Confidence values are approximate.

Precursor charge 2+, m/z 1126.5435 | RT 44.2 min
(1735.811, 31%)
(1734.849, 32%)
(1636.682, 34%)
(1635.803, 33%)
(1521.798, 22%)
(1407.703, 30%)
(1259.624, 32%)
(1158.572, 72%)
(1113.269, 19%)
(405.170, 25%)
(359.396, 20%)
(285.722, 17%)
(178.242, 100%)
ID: AEFGIVNDFTPEEEEEIKR
Reliability: tentative, 60%
Other possibilities: none in contention
Observed mass: 2251.072 Da
Fragment annotation: 405.170 b4; 1158.572 y9; 1259.624 y10; 1734.849 y14

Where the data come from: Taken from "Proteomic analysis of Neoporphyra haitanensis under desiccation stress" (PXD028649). Sample source (organism): Pyropia haitanensis. The study asks how the intertidal red alga Neoporphyra haitanensis responds at the protein level to desiccation and rehydration cycling. Thalli were air-dried to set relative water contents and then rehydrated. These runs compare fully hydrated thalli with thalli dried to 5% relative water content, using label-free proteomics. Sample conditions: material: thalli; treatment: hydrated (control). Digestion was done with trypsin. Instrument: Orbitrap Fusion Lumos; fragmentation: HCD.